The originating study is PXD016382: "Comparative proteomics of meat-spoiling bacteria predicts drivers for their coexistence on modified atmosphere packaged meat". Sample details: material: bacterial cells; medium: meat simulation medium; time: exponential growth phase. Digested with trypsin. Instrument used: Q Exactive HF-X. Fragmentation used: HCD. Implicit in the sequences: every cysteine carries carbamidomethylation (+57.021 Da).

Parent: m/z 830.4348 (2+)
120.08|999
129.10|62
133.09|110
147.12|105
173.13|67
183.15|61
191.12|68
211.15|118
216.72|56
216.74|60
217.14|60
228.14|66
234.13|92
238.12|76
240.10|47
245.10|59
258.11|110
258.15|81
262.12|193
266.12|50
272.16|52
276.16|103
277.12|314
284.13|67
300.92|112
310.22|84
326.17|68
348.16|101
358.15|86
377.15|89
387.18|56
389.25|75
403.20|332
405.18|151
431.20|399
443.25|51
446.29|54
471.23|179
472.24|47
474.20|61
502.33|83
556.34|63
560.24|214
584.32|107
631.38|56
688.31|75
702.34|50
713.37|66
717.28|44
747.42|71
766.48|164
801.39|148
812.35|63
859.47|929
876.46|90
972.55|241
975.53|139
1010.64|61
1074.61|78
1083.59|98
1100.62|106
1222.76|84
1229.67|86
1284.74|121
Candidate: [Gln->pyro-Glu]-QTAFEQLPMELIEK (firm)
Mods: cyclisation to pyroglutamate on the N-terminus
Calculated mass: 1658.8226 Da
Precursor error: +19.6 ppm
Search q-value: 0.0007
Stretches of unproven order: Q1-A3, P8-M9
Fragment assignments: 147.12 (y_1), 276.16 (y_2), 389.25 (y_3), 502.33 (y_4), 631.38 (y_5), 859.47 (y_7), 972.55 (y_8), 1100.62 (y_9), 1229.67 (y_10), 284.13 (b_3), 431.20 (b_4), 560.24 (b_5), 688.31 (b_6), 801.39 (b_7), 129.10 (y_1-H2O), 258.15 (y_2-H2O), 1083.59 (y_9-NH3), 266.12 (b_3-H2O), 403.20 (a_4), 183.15 (internal LP-CO), 211.15 (internal LP), 240.10 (internal EQ-H2O), 258.11 (internal EQ), 277.12 (internal FE), 348.16 (internal AFE), 358.15 (internal PME), 471.23 (internal LPME), 584.32 (internal PMELI), 713.37 (internal PMELIE), 120.08 (Imm-F)
Probable second peptide in the scan: NFDPLVVEGLVEAMK (2+, m/z 830.94): 262.12 (b_2), 377.15 (b_3), 747.42 (y_7), 876.46 (y_8), 975.53 (y_9), 1074.61 (y_10), 1284.74 (y_12)